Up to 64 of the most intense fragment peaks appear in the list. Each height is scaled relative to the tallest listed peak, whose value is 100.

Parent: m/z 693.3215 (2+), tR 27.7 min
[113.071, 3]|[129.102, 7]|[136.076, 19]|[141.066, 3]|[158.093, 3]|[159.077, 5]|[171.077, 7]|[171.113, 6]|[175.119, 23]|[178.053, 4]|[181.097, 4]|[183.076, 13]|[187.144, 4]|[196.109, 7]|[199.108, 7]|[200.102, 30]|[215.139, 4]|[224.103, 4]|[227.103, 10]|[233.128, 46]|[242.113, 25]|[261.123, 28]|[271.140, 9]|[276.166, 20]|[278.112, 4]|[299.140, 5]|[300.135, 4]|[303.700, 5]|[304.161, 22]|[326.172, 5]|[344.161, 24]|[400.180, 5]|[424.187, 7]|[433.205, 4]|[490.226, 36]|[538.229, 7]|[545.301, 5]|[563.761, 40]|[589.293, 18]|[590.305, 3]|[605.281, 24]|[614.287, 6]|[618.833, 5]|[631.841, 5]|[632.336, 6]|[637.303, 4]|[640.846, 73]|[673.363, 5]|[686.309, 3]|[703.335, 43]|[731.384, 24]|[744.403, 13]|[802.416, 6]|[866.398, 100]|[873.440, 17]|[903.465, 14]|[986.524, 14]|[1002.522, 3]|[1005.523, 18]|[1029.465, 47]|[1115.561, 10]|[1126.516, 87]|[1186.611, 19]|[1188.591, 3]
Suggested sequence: ASTPYYNVGEER, 99%
Elemental formula: C60H88N16O22
Monoisotopic mass: 1384.6259 Da
Precursor mass error: +1.8 ppm
Residues the ladder does not order: A1-S2
Peak identities: Y immonium 136.076 | b2-H2O 141.066 | y1-NH3 158.093 | b2 159.077 | internal TP-CO 171.113 | y1 175.119 | internal TP-H2O 181.097 | internal TP 199.108 | internal PY-CO 233.128 | b3-H2O 242.113 | internal PY 261.123 | internal NVG 271.140 | internal YN 278.112 | y2 304.161 | internal NVGE 400.180 | internal PYY 424.187 | y3 433.205 | y4 490.226 | internal PYYN 538.229 | y9(2+) 563.761 | y5 589.293 | y10-H2O(2+) 605.281 | y10(2+) 614.287 | y6-NH3 686.309 | y6 703.335 | y7 866.398 | y8 1029.465 | y9 1126.516

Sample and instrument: Proteins were subjected to digestion with trypsin. Spectrometer: Q Exactive.